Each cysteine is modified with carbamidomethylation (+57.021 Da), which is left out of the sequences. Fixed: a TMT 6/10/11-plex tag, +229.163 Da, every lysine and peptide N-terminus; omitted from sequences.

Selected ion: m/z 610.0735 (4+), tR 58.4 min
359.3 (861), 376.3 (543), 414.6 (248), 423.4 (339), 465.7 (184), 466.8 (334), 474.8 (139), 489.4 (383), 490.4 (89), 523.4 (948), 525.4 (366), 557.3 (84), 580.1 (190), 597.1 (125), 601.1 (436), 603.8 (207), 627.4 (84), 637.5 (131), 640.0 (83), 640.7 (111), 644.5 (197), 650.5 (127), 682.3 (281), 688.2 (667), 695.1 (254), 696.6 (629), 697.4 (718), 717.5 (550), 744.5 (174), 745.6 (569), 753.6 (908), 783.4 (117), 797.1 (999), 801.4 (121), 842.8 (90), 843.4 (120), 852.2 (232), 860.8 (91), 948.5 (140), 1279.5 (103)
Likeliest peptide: SYFSSFTDDIISQPMLK
Match confidence: 0.99
PTMs: only the fixed ones
Monoisotopic mass: 2436.2652 Da
Mass error: -0.1 ppm
Share of listed intensity explained: 71%
Bonds covered: 12 of 16
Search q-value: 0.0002
Source protein: Mitochondrial import receptor subunit TOM70 (TOMM70, O94826)
Position in protein: 259-275
Protein's organism: Homo sapiens
Observed mass: 2436.265 Da
Assignments: 797.1 -> b12^2, 523.4 -> y7^2, 753.6 -> b11^2, 359.3 -> y4^2 or y1-17, 696.6 -> b10^2, 745.6 -> y11^2, 717.5 -> y4, 376.3 -> y1, 489.4 -> y2, 525.4 -> b7^2, 423.4 -> y5^2, 466.8 -> y6^2, 695.1 -> y10^2, 580.1 -> y8^2, 744.5 -> b11-18^2, 948.5 -> b6, 474.8 -> b6^2, 637.5 -> y9^2, 801.4 -> b5, 783.4 -> b5-18, 640.7 -> b9^2, 1279.5 -> b9, 860.8 -> b13^2, 490.4 -> y2+i, 627.4 -> b3

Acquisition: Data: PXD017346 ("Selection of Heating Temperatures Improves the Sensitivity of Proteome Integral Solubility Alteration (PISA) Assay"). The sample material stems from Homo sapiens. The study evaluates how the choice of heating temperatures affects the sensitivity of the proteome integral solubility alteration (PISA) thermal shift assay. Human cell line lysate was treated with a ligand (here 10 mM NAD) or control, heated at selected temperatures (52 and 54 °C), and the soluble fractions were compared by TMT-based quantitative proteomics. Experimental condition: material: cell line lysate. The peptides come from proteins digested with trypsin. Instrument: Orbitrap Fusion (fragmentation by CID). Fragment tolerance: 0.5 m/z.